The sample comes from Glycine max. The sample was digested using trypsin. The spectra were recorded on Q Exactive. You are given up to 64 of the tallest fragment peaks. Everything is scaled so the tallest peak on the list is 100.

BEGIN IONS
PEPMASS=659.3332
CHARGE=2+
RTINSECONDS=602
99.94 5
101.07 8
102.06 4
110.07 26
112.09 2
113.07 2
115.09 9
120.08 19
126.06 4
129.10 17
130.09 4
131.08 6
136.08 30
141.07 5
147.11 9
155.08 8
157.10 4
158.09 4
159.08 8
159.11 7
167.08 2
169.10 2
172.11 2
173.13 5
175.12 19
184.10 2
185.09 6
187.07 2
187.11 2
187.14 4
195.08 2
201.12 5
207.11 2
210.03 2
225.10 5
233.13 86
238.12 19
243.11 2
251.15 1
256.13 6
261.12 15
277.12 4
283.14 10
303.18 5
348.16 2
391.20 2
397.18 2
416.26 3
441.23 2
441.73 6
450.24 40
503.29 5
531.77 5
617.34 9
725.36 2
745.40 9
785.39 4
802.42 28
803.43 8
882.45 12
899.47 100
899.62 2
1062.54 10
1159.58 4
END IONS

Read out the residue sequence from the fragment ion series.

Charge 2+ and m/z 659.3332 put the neutral mass of the precursor at 1316.652 Da.

y series from the C-terminal end, starting value H2O + H+ (19.018):
y1 175.12: +156.10 = R
y2 303.18: +128.06 = Q
y3 416.26: +113.08 = L/I
y4 503.29: +87.03 = S
y5 617.34: +114.05 = N
y7 802.42: +185.08 = perhaps A + N, or G + Q (order unknown)
y8 899.47: +97.05 = P
y9 1062.54: +163.07 = Y
y10 1159.58: +97.04 = P
What remains between the final y ion and the whole peptide (MH+)? 158.08 = perhaps A + S, or G + T (order unknown)

For the b series, read from the N-terminus and start from a proton (1.007):
b2 159.08: +158.07 = perhaps A + S, or G + T (order unknown)
b3 256.13: +97.05 = P

The steps fix <gap 158.07>PYP<gap 185.08>NSLQR, where a mass stands for residues that they leave open. Leu and Ile weigh the same, so both are written L.

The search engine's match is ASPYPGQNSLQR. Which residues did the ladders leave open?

158.07: AS, 158.069 by calculation
185.08: GQ, 185.080 by calculation
Calculated mass 1316.647 Da; observed 1316.652 Da.

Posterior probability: 0.99
Ion assignments:
101.07 Imm-Q
112.09 Imm-R-NH3
131.08 a2
136.08 Imm-Y
141.07 b2-H2O
155.08 internal PG
157.10 internal SP-CO
158.09 y1-NH3
159.08 b2
167.08 internal SP-H2O
173.13 internal SL-CO
175.12 y1
185.09 internal SP
201.12 internal SL
233.13 internal PY-CO
238.12 b3-H2O
243.11 internal QN
256.13 b3
261.12 internal PY
283.14 internal PGQ
303.18 y2
348.16 internal SPY
397.18 internal PGQN
416.26 y3
441.23 y8-H2O++
441.73 y8-NH3++
450.24 y8++
503.29 y4
531.77 y9++
617.34 y5
785.39 y7-NH3
802.42 y7
882.45 y8-NH3
899.47 y8
1062.54 y9
1159.58 y10